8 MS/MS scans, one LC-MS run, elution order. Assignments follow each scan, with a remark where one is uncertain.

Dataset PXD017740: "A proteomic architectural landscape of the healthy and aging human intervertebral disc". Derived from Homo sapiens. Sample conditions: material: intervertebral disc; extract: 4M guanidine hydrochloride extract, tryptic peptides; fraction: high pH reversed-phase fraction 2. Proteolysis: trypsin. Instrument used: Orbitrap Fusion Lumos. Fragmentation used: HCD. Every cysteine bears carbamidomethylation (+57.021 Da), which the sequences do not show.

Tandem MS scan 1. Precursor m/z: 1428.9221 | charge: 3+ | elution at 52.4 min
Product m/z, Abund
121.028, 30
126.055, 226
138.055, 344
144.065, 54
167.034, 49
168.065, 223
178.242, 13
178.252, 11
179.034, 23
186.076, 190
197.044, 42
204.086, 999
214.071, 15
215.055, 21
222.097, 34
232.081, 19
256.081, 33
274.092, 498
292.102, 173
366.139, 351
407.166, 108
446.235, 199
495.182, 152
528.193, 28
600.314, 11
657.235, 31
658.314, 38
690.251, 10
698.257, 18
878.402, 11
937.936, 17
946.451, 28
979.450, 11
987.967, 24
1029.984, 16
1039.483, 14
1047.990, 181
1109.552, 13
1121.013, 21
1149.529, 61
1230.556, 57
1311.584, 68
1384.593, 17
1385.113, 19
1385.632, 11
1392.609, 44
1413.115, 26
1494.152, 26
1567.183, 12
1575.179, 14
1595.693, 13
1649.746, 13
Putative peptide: TVYVHAN[Glycan:HexNAc5Hex4Fuc1NeuAc2]QTGYPDPSSR with an M+1 precursor
Assignment confidence: 90%
Modifications: an N-glycan of composition HexNAc5Hex4Fuc1NeuAc2 on N7
Elemental formula: C174H271N31O93
Calculated mass: 4282.7429 Da
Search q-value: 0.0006
Annotated peaks: 446.235 = y4, 658.314 = y6, 878.402 = y8, 979.450 = y9, 600.314 = b5, 138.055 = oxonium HexNAc fragment, 144.065 = oxonium HexNAc fragment, 168.065 = oxonium HexNAc-2H2O, 186.076 = oxonium HexNAc-H2O, 204.086 = oxonium HexNAc, 274.092 = oxonium NeuAc-H2O, 292.102 = oxonium NeuAc, 366.139 = oxonium HexHexNAc, 528.193 = oxonium Hex2HexNAc, 657.235 = oxonium HexHexNAcNeuAc, 946.451 = Y0^2, 1047.990 = Y1^2, 1121.013 = Y1+Fuc^2, 1149.529 = Y2^2, 1230.556 = Y3^2, 1311.584 = Y4^2, 1392.609 = Y5^2

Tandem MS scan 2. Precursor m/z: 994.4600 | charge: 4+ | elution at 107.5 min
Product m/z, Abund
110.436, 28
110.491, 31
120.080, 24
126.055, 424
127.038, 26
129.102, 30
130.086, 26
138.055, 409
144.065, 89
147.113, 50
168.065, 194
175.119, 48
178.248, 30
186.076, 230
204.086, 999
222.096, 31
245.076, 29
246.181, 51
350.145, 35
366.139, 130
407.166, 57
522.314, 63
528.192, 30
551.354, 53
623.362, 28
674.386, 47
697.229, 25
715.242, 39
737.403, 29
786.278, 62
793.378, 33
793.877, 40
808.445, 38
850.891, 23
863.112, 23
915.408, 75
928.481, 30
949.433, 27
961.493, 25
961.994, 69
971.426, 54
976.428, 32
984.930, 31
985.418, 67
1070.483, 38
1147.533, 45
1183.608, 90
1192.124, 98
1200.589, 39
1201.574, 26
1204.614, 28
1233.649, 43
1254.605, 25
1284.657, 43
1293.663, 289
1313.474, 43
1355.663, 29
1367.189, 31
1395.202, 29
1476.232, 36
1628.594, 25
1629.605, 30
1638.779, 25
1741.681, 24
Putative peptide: LGLSFNSISAVDNGSLANTPHLR with an N-glycan of about 1591 Da, composition not settled, taking the precursor as the M+1 isotope peak
Assignment confidence: 90%
Annotated peaks: 175.119 = y1, 522.314 = y4, 623.362 = y5, 737.403 = y6, 808.445 = y7, 1204.614 = b12, 138.055 = oxonium HexNAc fragment, 144.065 = oxonium HexNAc fragment, 168.065 = oxonium HexNAc-2H2O, 186.076 = oxonium HexNAc-H2O, 204.086 = oxonium HexNAc, 366.139 = oxonium HexHexNAc, 528.192 = oxonium Hex2HexNAc, 1192.124 = Y0^2, 1293.663 = Y1^2, 1395.202 = Y2^2, 1476.232 = Y3^2, 120.080 = imm F

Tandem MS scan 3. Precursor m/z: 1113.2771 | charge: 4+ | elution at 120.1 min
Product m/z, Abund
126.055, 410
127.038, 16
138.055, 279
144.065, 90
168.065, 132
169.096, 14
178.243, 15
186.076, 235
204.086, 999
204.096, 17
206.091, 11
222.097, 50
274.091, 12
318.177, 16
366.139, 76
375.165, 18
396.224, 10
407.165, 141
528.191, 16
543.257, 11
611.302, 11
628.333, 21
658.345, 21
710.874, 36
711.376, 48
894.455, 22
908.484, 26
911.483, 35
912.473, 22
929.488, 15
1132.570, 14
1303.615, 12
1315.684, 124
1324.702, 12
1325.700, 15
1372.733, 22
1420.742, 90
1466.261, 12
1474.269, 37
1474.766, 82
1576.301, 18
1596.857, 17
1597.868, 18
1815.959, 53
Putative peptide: none found

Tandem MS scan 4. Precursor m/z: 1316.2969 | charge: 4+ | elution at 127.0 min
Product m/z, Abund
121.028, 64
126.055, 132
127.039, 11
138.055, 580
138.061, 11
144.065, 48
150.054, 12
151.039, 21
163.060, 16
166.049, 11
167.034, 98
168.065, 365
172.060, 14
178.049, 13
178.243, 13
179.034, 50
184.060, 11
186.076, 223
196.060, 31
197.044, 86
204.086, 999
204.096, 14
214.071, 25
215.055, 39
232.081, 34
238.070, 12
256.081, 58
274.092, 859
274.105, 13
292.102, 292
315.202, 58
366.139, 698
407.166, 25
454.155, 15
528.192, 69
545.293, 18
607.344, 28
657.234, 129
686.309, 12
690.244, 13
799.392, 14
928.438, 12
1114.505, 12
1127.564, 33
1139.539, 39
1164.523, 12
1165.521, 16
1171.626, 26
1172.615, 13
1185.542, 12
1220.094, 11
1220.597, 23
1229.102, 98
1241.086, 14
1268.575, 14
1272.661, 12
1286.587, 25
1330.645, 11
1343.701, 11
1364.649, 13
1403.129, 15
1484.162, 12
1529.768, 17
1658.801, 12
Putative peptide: ADGTVNQIEGEATPVNLTEPAK plus an N-glycan near 3008 Da; its composition is open
Assignment confidence: 90%
Annotated peaks: 315.202 = y3, 545.293 = y5, 686.309 = b7, 799.392 = b8, 928.438 = b9, 1114.505 = b11, 1185.542 = b12, 1286.587 = b13, 1268.575 = b13-H2O, 138.055 = oxonium HexNAc fragment, 144.065 = oxonium HexNAc fragment, 168.065 = oxonium HexNAc-2H2O, 186.076 = oxonium HexNAc-H2O, 204.086 = oxonium HexNAc, 274.092 = oxonium NeuAc-H2O, 292.102 = oxonium NeuAc, 366.139 = oxonium HexHexNAc, 528.192 = oxonium Hex2HexNAc, 657.234 = oxonium HexHexNAcNeuAc, 1127.564 = Y0^2, 1229.102 = Y1^2, 1330.645 = Y2^2, 274.105 = int(DGT)

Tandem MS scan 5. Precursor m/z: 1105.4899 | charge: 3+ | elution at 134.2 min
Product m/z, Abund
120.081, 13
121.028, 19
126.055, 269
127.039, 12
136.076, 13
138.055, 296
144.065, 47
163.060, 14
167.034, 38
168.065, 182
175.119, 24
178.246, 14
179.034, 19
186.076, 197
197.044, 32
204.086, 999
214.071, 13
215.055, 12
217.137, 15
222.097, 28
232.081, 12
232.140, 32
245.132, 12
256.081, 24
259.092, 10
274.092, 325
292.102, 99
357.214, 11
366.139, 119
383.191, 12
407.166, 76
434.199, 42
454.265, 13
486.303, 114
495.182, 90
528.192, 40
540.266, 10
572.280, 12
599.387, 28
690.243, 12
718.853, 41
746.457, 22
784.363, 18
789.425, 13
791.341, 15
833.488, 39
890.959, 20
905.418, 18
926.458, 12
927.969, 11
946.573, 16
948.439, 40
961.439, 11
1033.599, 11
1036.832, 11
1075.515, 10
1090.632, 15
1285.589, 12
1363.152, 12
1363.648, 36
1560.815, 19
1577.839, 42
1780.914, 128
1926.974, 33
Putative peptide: MIEN[Glycan:HexNAc4Hex3Fuc1NeuAc1]GSLSFLPTLR with an M+1 precursor
Assignment confidence: 90%
Modifications: an N-glycan of composition HexNAc4Hex3Fuc1NeuAc1 on N4
Elemental formula: C137H225N23O68S
Calculated mass: 3312.4576 Da
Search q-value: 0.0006
Annotated peaks: 175.119 = y1, 486.303 = y4, 599.387 = y5, 746.457 = y6, 833.488 = y7, 946.573 = y8, 1033.599 = y9, 1090.632 = y10, 245.132 = b2, 961.439 = b9-H2O, 1075.515 = b10-NH3, 217.137 = a2, 138.055 = oxonium HexNAc fragment, 144.065 = oxonium HexNAc fragment, 168.065 = oxonium HexNAc-2H2O, 186.076 = oxonium HexNAc-H2O, 204.086 = oxonium HexNAc, 274.092 = oxonium NeuAc-H2O, 292.102 = oxonium NeuAc, 366.139 = oxonium HexHexNAc, 528.192 = oxonium Hex2HexNAc, 789.425 = Y0^2, 890.959 = Y1^2, 1577.839 = Y0, 1780.914 = Y1, 1926.974 = Y1+Fuc, 120.081 = imm F

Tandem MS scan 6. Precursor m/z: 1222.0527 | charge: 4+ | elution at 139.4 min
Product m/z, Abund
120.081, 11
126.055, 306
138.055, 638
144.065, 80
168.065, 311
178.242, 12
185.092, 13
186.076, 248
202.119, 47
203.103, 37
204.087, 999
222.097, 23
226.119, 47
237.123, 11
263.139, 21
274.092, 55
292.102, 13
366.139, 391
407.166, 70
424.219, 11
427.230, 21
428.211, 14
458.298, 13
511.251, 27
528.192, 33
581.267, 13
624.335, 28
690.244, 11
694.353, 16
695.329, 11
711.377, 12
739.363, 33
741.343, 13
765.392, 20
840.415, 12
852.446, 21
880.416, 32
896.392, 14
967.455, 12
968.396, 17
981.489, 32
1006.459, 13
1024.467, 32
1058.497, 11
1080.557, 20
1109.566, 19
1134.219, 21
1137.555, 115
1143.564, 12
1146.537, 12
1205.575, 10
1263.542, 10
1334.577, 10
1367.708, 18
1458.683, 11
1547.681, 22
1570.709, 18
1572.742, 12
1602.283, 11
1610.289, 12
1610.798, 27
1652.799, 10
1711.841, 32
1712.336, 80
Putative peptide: LSHNELADSGIPGNSFNVSSLVELDLSYNK carrying about 1664 Da of N-glycan of unsettled composition, taking the precursor as the M+2 isotope peak
Assignment confidence: 90%
Annotated peaks: 424.219 = y3, 511.251 = y4, 624.335 = y5, 739.363 = y6, 852.446 = y7, 981.489 = y8, 1080.557 = y9, 1367.708 = y12, 581.267 = b5, 694.353 = b6, 765.392 = b7, 880.416 = b8, 967.455 = b9, 1024.467 = b10, 1137.555 = b11, 1006.459 = b10-H2O, 1109.566 = a11, 138.055 = oxonium HexNAc fragment, 144.065 = oxonium HexNAc fragment, 168.065 = oxonium HexNAc-2H2O, 186.076 = oxonium HexNAc-H2O, 204.087 = oxonium HexNAc, 366.139 = oxonium HexHexNAc, 528.192 = oxonium Hex2HexNAc, 1610.289 = Y0^2, 1711.841 = Y1^2, 428.211 = int(NELA), 120.081 = imm F, 1610.798 = Y0^2 iso1, 1712.336 = Y1^2 iso1

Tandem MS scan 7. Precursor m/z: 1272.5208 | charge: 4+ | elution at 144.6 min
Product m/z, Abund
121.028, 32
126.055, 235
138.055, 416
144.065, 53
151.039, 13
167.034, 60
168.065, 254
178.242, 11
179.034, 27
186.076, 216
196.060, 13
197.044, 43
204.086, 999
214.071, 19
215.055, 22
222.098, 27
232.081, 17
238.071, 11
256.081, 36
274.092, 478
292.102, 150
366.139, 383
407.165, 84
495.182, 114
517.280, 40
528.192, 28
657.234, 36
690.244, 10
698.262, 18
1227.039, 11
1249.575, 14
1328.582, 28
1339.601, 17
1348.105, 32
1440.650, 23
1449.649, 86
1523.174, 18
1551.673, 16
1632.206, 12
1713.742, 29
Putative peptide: not identified

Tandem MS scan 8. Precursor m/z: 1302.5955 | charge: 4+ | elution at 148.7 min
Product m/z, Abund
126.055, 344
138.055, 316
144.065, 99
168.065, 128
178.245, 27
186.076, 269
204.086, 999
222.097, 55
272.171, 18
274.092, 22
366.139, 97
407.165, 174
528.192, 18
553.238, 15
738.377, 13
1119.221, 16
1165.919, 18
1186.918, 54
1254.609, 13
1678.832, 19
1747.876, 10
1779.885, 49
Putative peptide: not identified